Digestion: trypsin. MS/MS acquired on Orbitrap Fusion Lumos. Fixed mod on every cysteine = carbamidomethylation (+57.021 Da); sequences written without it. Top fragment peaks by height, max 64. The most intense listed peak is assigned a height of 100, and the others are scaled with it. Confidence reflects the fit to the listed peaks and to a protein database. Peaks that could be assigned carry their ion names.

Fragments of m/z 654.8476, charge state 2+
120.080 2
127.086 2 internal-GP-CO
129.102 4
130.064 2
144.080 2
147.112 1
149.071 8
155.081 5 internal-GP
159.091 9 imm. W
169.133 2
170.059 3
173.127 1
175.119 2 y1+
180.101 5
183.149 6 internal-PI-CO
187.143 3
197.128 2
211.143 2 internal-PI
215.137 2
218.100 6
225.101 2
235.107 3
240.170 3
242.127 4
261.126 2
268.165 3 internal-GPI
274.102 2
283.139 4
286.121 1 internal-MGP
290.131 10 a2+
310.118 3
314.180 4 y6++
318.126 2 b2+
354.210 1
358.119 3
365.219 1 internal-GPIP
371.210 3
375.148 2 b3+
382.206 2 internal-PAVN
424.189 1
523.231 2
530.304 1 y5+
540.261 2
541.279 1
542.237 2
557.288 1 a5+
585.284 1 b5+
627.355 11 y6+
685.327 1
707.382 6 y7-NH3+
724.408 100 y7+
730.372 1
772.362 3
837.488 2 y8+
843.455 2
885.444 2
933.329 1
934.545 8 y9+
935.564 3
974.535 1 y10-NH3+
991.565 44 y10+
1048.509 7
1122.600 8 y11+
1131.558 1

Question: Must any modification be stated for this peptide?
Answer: No.

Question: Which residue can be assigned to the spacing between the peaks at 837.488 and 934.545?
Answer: That is a gap of 97.057, so it matches proline (P) (residue mass 97.053).

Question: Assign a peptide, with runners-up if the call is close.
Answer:
  WMGPIPPAVNAR (prob. 0.99)

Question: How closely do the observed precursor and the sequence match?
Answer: theoretical_mz=654.8477; error=-0.2 ppm.

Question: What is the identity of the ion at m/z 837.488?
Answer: The m/z 837.488 peak is y8+, meaning the last 8 residues (IPPAVNAR), charge 1+.

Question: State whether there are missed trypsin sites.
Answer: No missed sites.